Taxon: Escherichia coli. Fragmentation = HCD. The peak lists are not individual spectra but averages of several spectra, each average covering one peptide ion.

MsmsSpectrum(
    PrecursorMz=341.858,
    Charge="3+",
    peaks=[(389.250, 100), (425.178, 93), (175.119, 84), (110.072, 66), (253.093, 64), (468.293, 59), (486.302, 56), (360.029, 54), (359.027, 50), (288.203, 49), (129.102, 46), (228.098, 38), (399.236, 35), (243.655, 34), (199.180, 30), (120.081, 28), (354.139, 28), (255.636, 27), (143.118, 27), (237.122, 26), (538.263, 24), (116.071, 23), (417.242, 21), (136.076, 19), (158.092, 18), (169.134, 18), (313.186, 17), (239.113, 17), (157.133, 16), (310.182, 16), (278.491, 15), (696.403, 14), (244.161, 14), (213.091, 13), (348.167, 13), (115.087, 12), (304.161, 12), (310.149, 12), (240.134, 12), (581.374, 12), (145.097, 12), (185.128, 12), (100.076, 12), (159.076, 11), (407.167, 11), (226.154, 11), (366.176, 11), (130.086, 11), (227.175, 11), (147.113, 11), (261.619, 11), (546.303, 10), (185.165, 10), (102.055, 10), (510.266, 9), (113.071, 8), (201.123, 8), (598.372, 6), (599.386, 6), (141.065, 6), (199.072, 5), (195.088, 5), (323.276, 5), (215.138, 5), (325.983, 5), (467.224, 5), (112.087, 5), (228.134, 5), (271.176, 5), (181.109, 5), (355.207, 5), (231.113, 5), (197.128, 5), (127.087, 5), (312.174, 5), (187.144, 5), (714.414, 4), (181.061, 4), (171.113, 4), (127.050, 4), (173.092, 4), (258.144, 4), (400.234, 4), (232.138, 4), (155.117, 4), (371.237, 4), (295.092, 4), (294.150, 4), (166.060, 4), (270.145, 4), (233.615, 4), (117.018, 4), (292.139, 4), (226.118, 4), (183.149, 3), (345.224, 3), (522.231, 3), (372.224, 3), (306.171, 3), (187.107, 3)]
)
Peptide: ATHDLPTLR
How sure: very strong, 99%
Calculated mass: 1022.5509 Da
Share of listed intensity explained: 51%
Cleavages seen: 7 of 8
Source protein: 4-alpha-glucanotransferase (malQ, P15977)
Matched peaks:
m/z 389.250: y3+
m/z 425.178: b4+
m/z 175.119: y1+
m/z 110.072: H immonium
m/z 253.093: internal HD
m/z 468.293: y4-H2O+
m/z 486.302: y4+
m/z 288.203: y2+
m/z 243.655: y4++
m/z 354.139: internal THD
m/z 538.263: b5+
m/z 158.092: y1-NH3+
m/z 239.113: internal TH
m/z 696.403: y6-H2O+
m/z 244.161: y4++ 13C
m/z 213.091: b4++
m/z 310.149: b3+
m/z 581.374: y5-H2O+
m/z 145.097: a2+
m/z 407.167: b4-H2O+
m/z 366.176: internal HDL
m/z 510.266: a5+
m/z 599.386: y5+
m/z 215.138: internal TL
m/z 467.224: internal THDL
m/z 112.087: R-NH3 immonium
m/z 271.176: y2-NH3+
m/z 197.128: internal TL-H2O
m/z 187.144: internal TL-CO
m/z 714.414: y6+
m/z 173.092: b2+
m/z 371.237: y3-H2O+
m/z 292.139: b3-H2O+
m/z 372.224: y3-NH3+